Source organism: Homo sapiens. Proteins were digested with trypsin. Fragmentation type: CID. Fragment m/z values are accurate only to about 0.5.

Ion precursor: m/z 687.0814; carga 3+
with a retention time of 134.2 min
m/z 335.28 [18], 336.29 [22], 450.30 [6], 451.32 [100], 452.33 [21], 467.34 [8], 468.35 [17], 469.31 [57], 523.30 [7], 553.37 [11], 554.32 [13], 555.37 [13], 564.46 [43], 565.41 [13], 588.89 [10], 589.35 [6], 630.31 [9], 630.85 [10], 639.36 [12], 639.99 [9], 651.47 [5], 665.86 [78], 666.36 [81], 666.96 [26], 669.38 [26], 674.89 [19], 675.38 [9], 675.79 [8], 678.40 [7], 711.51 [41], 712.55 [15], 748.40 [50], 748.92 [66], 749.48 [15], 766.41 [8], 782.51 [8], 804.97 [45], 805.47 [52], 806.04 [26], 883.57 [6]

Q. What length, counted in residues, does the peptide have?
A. 14 residues.

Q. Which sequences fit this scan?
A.
* [+304.2071]-SVSTSPSILTAFLK[+304.2071] | 99%

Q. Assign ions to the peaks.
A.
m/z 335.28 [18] [none], 336.29 [22] [none], 450.30 [6] [none], 451.32 [100] [y1], 452.33 [21] [y1 13C], 467.34 [8] [none], 468.35 [17] [none], 469.31 [57] [none], 523.30 [7] [b8-H2O^2+], 553.37 [11] [none], 554.32 [13] [none], 555.37 [13] [none], 564.46 [43] [y2], 565.41 [13] [y2 13C], 588.89 [10] [b9^2+], 589.35 [6] [none], 630.31 [9] [none], 630.85 [10] [none], 639.36 [12] [b10^2+], 639.99 [9] [none], 651.47 [5] [a4], 665.86 [78] [b11-H2O^2+], 666.36 [81] [none], 666.96 [26] [none], 669.38 [26] [none], 674.89 [19] [b11^2+], 675.38 [9] [none], 675.79 [8] [none], 678.40 [7] [none], 711.51 [41] [y3], 712.55 [15] [y3 13C], 748.40 [50] [b12^2+ or b5-H2O], 748.92 [66] [none], 749.48 [15] [none], 766.41 [8] [b5], 782.51 [8] [y4], 804.97 [45] [b13^2+], 805.47 [52] [none], 806.04 [26] [none], 883.57 [6] [y5]

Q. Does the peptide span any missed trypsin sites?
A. The peptide contains none.

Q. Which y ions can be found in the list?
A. y1, y2, y3, y4 and y5.

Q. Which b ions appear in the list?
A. b5, b9, b10, b11 and b13.